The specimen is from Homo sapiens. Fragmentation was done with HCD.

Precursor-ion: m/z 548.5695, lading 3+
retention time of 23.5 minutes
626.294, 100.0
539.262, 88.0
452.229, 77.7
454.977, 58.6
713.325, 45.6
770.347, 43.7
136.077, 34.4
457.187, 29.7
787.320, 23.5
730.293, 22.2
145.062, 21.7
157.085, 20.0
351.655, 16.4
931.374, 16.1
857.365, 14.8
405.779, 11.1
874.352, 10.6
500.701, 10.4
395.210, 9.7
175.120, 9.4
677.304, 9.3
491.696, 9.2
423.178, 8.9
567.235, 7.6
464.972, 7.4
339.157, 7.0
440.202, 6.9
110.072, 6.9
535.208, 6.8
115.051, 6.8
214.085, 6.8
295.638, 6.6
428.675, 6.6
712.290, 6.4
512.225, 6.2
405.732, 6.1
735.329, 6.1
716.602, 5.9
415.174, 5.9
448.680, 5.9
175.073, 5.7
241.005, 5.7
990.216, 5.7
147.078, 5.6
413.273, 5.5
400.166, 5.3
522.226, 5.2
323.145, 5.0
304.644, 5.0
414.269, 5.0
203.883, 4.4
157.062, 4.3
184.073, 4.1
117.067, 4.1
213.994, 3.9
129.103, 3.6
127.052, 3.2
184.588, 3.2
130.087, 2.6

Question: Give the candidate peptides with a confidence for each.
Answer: GGGGGHGSYGSGSSSGGYR
Confidence in the match: 0.99
Runners-up: none in contention

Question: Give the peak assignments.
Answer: 175.120 is y1, 395.210 is y3, 452.229 is y4, 539.262 is y5, 626.294 is y6, 713.325 is y7, 770.347 is y8, 115.051 is b2, 423.178 is b6, 567.235 is b8, 730.293 is b9, 787.320 is b10, 874.352 is b11, 931.374 is b12, 522.226 is y5-NH3, 304.644 is y6-H2O++, 712.290 is b9-H2O, 428.675 is b11-H2O++, 457.187 is b12-H2O++, 500.701 is b13-H2O++, 117.067 is GS-CO internal, 127.052 is GS-H2O internal, 145.062 is GS internal, 147.078 is SS-CO internal, 157.062 is SS-H2O internal, 175.073 is SS internal, 110.072 is Imm-H, 136.077 is Imm-Y

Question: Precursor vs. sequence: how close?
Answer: Calc. m/z 548.5646, error +8.9 ppm.